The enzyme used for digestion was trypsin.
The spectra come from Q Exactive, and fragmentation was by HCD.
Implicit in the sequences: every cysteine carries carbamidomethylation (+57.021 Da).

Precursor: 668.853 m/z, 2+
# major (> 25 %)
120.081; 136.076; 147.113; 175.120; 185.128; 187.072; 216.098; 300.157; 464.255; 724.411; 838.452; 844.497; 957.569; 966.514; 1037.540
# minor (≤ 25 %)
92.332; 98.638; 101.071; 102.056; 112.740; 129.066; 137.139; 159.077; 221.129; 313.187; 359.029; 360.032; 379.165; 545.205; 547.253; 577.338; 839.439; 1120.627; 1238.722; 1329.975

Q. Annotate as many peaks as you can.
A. 147.113 y1+ | 464.255 y4+ | 577.338 y5+ | 724.411 y6+ | 838.452 y7+ | 966.514 y8+ | 1037.540 y9+ | 187.072 b2+ | 300.157 b3+ | 159.077 a2+ | 185.128 internal IA | 313.187 internal IAQ | 101.071 imm(Q) | 102.056 imm(E) | 120.081 imm(F)

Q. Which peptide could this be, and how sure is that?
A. GEIAQNFLSMVK (confident, 99%)

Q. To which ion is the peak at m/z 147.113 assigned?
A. At m/z 147.113: y1+, corresponding to the last residue (K), charge 1+.

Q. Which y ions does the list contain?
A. y1, y4, y5, y6, y7, y8 and y9.

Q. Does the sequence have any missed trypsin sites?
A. It has none.